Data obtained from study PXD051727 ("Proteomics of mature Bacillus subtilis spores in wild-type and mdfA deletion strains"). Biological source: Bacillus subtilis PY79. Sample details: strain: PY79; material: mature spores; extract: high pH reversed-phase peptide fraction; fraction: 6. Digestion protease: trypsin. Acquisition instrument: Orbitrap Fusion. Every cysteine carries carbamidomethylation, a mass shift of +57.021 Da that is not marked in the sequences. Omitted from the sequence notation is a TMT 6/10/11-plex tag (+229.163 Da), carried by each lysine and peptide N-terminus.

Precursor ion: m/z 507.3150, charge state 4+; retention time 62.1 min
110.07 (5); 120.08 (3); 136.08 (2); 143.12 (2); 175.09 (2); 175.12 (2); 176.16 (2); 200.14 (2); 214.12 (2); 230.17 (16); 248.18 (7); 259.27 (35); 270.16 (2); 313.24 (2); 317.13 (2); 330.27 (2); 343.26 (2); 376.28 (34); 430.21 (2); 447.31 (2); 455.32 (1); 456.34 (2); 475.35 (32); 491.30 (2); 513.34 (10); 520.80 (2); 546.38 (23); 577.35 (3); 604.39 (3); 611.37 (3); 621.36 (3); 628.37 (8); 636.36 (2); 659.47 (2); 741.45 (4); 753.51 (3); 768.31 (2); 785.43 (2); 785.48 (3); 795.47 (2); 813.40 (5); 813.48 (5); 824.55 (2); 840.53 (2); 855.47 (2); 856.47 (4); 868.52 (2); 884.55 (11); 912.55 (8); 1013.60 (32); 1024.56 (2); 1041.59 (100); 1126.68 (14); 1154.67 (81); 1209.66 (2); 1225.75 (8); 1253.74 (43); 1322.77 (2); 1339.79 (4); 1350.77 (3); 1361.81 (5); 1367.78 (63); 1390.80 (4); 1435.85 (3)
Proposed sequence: TRPQTVEIVNIAVK
How sure: very high
PTMs: only the fixed ones
Elemental formula: C85[13C]8H162N22[15N]2O25
Calculated mass: 2025.2352 Da
Precursor mass error: -2.1 ppm
Share of listed intensity explained: 76%
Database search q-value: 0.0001
Protein match: Uncharacterized N-acetyltransferase YvbK (yvbK, O32248)
Residues: 59-72
Protein's organism: Bacillus subtilis
Residues whose order the peaks leave open: T1-T5
Fragment ions: 214.12: VN internal, 230.17: whole tag, 376.28: y1, 475.35: y2, 546.38: y3, 659.47: y4, 785.48: a5, 795.47: b5-H2O, 813.48: b5, 884.55: a6, 912.55: b6, 1013.60: a7, 1024.56: b7-NH3, 1041.59: b7, 1126.68: a8, 1154.67: b8, 1225.75: a9, 1253.74: b9, 1339.79: a10, 1350.77: b10-NH3, 1367.78: b10